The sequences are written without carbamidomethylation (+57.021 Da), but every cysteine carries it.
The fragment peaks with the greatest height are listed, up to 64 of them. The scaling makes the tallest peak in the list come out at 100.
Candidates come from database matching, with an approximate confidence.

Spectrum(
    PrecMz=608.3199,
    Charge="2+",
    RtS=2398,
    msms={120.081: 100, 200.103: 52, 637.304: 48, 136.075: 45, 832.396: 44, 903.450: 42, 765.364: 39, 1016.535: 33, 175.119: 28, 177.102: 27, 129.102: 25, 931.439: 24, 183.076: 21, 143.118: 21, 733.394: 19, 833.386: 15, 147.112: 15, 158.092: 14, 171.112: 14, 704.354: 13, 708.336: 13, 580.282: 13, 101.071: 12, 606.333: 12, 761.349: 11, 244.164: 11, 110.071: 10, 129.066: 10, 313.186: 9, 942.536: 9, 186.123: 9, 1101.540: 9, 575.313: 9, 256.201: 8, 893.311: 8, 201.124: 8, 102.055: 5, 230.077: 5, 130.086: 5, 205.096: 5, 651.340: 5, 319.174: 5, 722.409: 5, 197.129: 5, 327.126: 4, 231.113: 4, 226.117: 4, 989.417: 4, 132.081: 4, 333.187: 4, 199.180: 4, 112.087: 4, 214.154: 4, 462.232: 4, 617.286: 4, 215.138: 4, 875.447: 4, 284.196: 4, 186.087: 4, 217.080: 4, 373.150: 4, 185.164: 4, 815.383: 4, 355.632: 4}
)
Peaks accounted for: 101.071 [Imm-Q] | 102.055 [Imm-E] | 112.087 [Imm-R-NH3] | 158.092 [y1-NH3] | 175.119 [y1] | 183.076 [b2-NH3] | 200.103 [b2] | 313.186 [b3] | 333.187 [y3] | 462.232 [y4] | 575.313 [y5] | 704.354 [y6] | 815.383 [y7-NH3] | 903.450 [y8] | 1016.535 [y9]
Suggested sequence: AQLAQELESAR
Certainty: 99%
Chemical formula: C50H86N16O19 | Calculated mass: 1214.6255 Da | Error: -0.2 ppm | Matched intensity: 28% | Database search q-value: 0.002 | Neutral mass: 1214.625 Da

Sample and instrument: Protease: trypsin. The spectra come from Q Exactive, and fragmentation was by HCD.